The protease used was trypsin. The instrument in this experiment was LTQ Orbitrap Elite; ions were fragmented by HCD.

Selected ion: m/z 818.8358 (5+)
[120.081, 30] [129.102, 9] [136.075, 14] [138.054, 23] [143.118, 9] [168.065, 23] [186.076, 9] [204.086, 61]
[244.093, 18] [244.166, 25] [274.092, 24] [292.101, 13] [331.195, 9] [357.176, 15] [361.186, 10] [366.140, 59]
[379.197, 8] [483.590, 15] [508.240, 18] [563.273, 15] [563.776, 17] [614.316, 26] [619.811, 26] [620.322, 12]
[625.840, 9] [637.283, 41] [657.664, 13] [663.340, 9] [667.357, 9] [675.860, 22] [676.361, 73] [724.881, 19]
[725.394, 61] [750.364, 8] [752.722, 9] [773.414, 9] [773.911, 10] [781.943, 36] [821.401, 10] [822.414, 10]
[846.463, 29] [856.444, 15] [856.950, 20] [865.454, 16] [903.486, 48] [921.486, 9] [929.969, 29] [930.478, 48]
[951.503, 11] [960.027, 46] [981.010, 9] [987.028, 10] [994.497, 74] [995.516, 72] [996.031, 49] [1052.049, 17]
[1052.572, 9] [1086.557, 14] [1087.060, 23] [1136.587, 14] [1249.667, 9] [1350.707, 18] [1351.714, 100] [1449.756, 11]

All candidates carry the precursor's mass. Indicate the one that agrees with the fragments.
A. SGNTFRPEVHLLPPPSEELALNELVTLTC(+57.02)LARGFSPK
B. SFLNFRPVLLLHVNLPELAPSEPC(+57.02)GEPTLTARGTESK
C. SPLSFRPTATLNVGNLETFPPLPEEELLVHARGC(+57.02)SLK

Select A (SGNTFRPEVHLLPPPSEELALNELVTLTC(+57.02)LARGFSPK).

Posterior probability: 99%
Interpreted peaks:
244.166	y2 +PK
331.195	y3 +S
1136.587	y10
1249.667	y11 +L
1350.707	y12 +T
675.860	y12 2+
725.394	y13 2+ +V
781.943	y14 2+ +L
846.463	y15 2+ +E
903.486	y16 2+ +N
960.027	y17 2+ +L
951.503	y26 3+
563.273	b10 2+
619.811	b11 2+ +L
1351.714	b12 +L
676.361	b12 2+
724.881	b13 2+ +P
483.590	b13 3+
773.414	b14 2+ +P
865.454	b16 2+ +PS
929.969	b17 2+ +E
620.322	b17 3+
994.497	b18 2+ +E
663.340	b18 3+
1086.557	b20 2+ +LA
129.102	y1-H2O
987.028	y18-NH3 2+
667.357	b12-H2O 2+
856.444	b16-H2O 2+
856.950	b16-NH3 2+
244.093	int(NE)
357.176	int(LNE)
379.197	int(PPPS)
508.240	int(PPPSE)
637.283	int(PPPSEE)
120.081	immonium F
563.776	b10 2+ isotope
773.911	b14 2+ isotope
930.478	b17 2+ isotope
1087.060	b20 2+ isotope